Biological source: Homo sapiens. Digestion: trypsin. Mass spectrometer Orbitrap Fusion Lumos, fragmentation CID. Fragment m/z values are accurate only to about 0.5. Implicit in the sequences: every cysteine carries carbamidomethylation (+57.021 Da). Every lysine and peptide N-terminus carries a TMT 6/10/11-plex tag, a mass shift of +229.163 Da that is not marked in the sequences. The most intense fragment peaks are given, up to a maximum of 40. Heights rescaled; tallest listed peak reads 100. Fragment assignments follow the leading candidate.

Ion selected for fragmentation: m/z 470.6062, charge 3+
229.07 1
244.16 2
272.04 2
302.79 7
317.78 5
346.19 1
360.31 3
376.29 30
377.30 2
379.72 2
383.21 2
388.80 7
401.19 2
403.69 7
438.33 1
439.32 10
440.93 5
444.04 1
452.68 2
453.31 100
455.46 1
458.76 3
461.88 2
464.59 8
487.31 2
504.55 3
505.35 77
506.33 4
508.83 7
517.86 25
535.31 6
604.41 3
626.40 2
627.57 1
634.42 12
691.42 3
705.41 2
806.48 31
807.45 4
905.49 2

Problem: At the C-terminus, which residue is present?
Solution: That is lysine (K).

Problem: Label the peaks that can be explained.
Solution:
* 376.29 = y1
* 505.35 = y2
* 604.41 = y3
* 302.79 = y3^2
* 360.31 = y4^2
* 388.80 = y5^2
* 535.31 = b3
* 634.42 = b4
* 317.78 = b4^2
* 691.42 = b5
* 806.48 = b6
* 403.69 = b6^2
* 905.49 = b7
* 453.31 = b7^2
* 517.86 = b8^2
* 508.83 = b8-H2O^2
* 377.30 = y1+i
* 506.33 = y2+i
* 807.45 = b6+i

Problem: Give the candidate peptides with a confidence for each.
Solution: AYAVGDVEK (99%)

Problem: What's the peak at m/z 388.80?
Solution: m/z 388.80 corresponds to y5^2, i.e. the last 5 residues (GDVEK), charge 2+.

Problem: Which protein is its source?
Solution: Cell division cycle protein 23 homolog (CDC23, Q9UJX2), residues 459 to 467.